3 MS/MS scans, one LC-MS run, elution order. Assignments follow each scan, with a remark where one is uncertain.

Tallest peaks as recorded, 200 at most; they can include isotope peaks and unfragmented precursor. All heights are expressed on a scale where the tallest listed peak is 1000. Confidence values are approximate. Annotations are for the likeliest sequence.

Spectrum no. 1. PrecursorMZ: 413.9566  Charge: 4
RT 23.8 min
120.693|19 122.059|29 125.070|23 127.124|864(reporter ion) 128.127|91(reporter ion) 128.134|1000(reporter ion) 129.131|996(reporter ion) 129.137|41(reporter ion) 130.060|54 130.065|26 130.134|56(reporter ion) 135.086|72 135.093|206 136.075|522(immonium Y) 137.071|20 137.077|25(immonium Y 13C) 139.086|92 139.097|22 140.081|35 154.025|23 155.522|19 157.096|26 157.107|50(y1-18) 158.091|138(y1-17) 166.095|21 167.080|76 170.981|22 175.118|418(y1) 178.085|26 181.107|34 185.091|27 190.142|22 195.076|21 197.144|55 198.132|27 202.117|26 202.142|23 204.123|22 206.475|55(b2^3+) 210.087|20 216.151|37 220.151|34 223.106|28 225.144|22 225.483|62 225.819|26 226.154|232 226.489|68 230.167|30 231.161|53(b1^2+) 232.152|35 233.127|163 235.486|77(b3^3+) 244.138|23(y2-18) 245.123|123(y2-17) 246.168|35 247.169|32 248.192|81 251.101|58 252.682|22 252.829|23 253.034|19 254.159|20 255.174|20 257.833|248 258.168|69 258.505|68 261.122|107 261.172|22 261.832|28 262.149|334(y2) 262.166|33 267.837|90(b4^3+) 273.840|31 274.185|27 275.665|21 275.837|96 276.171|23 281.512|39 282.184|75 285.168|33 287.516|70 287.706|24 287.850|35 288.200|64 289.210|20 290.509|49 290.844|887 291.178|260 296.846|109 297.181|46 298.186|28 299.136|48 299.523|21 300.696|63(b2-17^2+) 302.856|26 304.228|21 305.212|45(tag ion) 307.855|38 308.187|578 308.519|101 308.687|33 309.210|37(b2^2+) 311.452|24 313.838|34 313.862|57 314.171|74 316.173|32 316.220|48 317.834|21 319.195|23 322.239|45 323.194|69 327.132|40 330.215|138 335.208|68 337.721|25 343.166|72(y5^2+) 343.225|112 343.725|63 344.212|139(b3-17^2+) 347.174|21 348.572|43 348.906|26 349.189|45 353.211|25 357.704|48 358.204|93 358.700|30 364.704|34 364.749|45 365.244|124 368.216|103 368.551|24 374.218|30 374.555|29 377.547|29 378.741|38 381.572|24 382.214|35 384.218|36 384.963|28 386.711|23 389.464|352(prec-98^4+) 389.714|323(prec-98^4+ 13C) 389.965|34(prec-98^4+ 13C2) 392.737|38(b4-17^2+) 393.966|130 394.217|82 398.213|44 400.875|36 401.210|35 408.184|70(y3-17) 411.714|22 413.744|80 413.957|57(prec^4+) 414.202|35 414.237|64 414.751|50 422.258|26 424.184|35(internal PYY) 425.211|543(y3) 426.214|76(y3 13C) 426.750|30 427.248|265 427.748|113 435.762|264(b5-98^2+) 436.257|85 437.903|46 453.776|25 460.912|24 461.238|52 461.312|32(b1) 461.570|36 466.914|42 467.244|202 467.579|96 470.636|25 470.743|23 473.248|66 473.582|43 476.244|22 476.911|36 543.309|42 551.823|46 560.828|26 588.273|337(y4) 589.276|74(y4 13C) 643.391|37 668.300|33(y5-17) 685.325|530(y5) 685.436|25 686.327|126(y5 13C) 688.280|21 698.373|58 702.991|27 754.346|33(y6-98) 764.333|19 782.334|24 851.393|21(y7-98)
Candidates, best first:
- [TMTpro]-RRSPS[Phospho]PYYSR - tentative
- [TMTpro]-RRS[Phospho]PSPYYSR - speculative
The doubt is over which residue is modified.

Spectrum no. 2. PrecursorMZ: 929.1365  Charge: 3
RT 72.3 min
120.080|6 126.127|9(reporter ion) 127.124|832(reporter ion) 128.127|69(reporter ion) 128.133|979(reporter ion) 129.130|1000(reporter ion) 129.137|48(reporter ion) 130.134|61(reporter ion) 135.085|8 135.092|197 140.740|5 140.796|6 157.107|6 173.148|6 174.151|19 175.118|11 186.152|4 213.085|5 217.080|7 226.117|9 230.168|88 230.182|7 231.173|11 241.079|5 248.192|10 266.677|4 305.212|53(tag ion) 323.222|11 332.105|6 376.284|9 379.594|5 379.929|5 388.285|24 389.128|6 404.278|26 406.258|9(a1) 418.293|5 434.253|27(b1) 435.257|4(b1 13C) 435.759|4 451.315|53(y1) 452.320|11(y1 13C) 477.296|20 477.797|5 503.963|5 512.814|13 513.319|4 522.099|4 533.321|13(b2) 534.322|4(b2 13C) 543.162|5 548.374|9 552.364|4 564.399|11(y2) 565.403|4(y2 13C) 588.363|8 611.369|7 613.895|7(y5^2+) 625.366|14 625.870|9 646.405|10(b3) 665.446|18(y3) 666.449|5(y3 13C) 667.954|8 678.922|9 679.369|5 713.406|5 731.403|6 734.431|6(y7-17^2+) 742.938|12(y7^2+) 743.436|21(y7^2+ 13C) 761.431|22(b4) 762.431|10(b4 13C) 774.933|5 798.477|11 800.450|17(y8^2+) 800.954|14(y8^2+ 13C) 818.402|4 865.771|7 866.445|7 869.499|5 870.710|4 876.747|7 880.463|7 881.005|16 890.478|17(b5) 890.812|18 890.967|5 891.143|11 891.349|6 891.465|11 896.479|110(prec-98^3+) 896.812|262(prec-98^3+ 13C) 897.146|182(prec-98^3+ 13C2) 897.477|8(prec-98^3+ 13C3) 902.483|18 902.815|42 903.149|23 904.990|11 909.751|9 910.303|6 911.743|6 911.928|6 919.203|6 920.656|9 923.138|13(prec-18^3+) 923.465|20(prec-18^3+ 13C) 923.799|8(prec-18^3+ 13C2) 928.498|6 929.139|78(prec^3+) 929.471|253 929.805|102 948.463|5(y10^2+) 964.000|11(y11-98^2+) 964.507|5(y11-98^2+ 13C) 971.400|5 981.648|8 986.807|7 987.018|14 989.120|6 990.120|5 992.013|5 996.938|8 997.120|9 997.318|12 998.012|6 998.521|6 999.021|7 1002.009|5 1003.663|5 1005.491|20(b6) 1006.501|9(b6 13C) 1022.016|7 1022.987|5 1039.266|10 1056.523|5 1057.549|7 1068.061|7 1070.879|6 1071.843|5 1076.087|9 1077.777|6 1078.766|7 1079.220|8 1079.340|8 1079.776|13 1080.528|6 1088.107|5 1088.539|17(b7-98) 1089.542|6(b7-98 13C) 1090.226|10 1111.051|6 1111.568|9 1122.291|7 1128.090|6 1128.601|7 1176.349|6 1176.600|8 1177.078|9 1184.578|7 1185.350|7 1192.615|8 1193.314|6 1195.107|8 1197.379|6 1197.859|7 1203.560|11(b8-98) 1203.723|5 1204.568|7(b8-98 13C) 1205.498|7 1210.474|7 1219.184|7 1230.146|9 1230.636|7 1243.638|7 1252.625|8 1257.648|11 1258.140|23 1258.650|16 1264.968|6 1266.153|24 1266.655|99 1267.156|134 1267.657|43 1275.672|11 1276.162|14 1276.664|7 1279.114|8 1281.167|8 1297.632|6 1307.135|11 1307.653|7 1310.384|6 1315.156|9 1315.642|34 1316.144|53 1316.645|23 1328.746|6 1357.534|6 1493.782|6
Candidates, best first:
- [TMTpro]-EVLDEDT[Phospho]DEEK[TMTpro]ETLK[TMTpro] - firm
Intensity explained: 65%
Source protein: Rab GTPase-activating protein 1 (RABGAP1, Q9Y3P9)

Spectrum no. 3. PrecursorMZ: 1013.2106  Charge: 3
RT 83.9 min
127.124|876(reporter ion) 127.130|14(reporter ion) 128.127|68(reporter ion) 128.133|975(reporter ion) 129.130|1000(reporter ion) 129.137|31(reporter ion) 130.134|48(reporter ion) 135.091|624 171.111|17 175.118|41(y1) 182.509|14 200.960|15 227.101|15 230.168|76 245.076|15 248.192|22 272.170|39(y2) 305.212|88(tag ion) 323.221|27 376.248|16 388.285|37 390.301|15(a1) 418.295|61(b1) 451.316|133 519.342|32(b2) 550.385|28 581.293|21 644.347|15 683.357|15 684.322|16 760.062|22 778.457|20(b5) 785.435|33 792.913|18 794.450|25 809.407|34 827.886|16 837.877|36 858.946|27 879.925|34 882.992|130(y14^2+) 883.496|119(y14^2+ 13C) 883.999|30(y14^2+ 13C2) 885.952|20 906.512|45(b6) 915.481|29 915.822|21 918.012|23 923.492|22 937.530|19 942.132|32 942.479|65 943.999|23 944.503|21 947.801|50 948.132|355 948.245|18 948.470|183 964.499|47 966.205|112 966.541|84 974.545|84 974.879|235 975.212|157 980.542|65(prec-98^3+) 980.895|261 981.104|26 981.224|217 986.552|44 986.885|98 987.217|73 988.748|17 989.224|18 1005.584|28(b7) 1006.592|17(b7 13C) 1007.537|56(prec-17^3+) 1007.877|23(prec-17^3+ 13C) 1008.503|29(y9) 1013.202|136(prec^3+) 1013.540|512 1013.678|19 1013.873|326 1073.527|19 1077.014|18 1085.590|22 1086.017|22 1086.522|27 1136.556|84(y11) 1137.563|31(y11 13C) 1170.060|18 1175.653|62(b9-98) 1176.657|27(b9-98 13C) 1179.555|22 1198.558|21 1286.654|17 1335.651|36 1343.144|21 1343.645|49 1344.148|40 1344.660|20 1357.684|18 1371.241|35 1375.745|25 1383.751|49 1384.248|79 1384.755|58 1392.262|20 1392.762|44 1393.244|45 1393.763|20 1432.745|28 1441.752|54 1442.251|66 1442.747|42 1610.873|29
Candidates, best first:
- [TMTpro]-LTTTGQVTS[Phospho]PVK[TMTpro]GASFVTSTNPR - fair
- [TMTpro]-LTTTGQVT[Phospho]SPVK[TMTpro]GASFVTSTNPR - speculative
The doubt is over which residue is modified.
Source protein: DNA ligase 3 (LIG3, P49916)

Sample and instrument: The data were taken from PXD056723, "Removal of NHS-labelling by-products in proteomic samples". The study's record names Homo sapiens and Bos taurus. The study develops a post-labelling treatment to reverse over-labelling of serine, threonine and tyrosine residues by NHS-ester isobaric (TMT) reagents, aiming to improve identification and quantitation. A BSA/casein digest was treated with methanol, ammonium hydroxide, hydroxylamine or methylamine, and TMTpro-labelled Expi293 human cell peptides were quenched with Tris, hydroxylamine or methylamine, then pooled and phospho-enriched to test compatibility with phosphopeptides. Sample conditions: strain: Expi293; material: cell line tryptic peptides; treatment: pooled quench conditions; extract: phosphopeptide enriched (Zr IMAC); pooled channels: Tris, hydroxylamine, methylamine quench. Proteolysis: trypsin. MS2 spectra: HCD, acquired on Orbitrap Ascend.